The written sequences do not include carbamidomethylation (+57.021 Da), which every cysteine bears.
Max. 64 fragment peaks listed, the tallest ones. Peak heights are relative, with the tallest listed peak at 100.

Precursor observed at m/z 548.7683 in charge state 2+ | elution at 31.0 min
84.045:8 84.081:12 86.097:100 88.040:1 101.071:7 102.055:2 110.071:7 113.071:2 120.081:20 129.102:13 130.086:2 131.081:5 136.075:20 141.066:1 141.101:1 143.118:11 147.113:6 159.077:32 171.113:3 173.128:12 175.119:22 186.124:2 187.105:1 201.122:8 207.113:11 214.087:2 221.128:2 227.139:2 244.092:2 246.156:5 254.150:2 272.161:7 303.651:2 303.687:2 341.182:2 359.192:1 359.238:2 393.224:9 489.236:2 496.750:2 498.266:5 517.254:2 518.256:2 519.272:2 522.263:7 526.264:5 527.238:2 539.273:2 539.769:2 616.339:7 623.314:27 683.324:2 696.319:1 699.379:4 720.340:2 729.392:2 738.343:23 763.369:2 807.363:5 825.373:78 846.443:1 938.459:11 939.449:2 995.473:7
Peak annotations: 175.119 y1 | 246.156 y2 | 393.224 y3 | 522.263 y4 | 623.314 y5 | 738.343 y6 | 825.373 y7 | 938.459 y8 | 995.473 y9 | 159.077 b2 | 272.161 b3 | 359.192 b4 | 303.651 y5-NH3^2 | 807.363 y7-H2O | 489.236 y9-H2O^2 | 141.066 b2-H2O | 254.150 b3-H2O | 341.182 b4-H2O | 131.081 a2 | 143.118 internal-GL-CO | 171.113 internal-GL | 173.128 internal-LS-CO | 201.122 internal-LS | 84.045 imm E-H2O | 86.097 imm L/I | 88.040 imm D | 102.055 imm E | 120.081 imm F
Shortlist:
- TGLSDTEFAR - 99%
Elemental formula: C46H73N13O18
Calculated mass: 1095.5197 Da
Error: +2.2 ppm
Intensity explained: 74%
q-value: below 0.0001
Measured neutral mass: 1095.522 Da
Order not shown by the fragments: none

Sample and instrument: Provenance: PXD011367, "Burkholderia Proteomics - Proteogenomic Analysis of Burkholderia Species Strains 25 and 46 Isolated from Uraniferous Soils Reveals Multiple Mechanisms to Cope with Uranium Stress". The analysed material came from Burkholderia sp. H5.7(2011). The sample: strain: SRS-46; genome: SAMN08567954; material: cells; treatment: uranyl nitrate; dose: 1000 µM uranium; time: 1 day; medium: 4 M medium with 0.04% yeast extract. The peptides result from digestion with trypsin. MS/MS acquired on Q Exactive.